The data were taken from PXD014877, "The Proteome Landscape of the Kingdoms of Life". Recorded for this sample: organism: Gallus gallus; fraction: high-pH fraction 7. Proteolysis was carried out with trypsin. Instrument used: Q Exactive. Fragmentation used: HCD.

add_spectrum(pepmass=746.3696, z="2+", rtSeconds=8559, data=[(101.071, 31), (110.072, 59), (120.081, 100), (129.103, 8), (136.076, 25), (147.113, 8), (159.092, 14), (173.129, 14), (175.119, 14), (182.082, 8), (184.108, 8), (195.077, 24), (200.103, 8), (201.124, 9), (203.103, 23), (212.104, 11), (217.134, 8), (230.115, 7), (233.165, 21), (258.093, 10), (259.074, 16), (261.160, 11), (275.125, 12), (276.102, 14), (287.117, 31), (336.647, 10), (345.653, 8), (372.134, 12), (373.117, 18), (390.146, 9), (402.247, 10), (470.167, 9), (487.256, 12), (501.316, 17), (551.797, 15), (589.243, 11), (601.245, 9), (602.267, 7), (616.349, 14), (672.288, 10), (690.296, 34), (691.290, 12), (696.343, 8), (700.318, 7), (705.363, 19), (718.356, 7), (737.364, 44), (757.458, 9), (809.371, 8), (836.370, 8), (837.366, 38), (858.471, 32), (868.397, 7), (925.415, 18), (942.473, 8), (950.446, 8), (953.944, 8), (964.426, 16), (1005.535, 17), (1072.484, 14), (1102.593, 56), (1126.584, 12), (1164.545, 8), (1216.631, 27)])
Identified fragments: {"y1": 175.119, "y3": 402.247, "y4": 501.316, "y5": 616.349, "y7": 858.471, "y8": 1005.535, "y9": 1102.593, "y9²⁺": 551.797, "y10": 1216.631, "b2": 276.102, "b3": 390.146, "b2-CH4SO": 212.104, "b2-H2O": 258.093, "b2-NH3": 259.074, "b3-H2O": 372.134, "b3-NH3": 373.117, "b4-NH3": 470.167, "b9-H2O": 1072.484, "a1": 101.071, "precursor-H2O²⁺": 737.364, "internal-FI-CO": 233.165, "internal-FI": 261.160, "internal-PFIE": 487.256, "F immonium": 120.081}
ID: QM[Oxidation]NPFIEDVLNR (99%)
Modified residues: oxidation on M2 | Molecular formula: C64H102N18O21S | Monoisotopic mass: 1490.7188 Da | Precursor error: +3.9 ppm | Cleavages seen: 8 of 11 | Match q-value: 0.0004 | Protein match: Exportin-T (XPOT, E1C593) | Position in protein: 558-569 | Observed mass: 1490.725 Da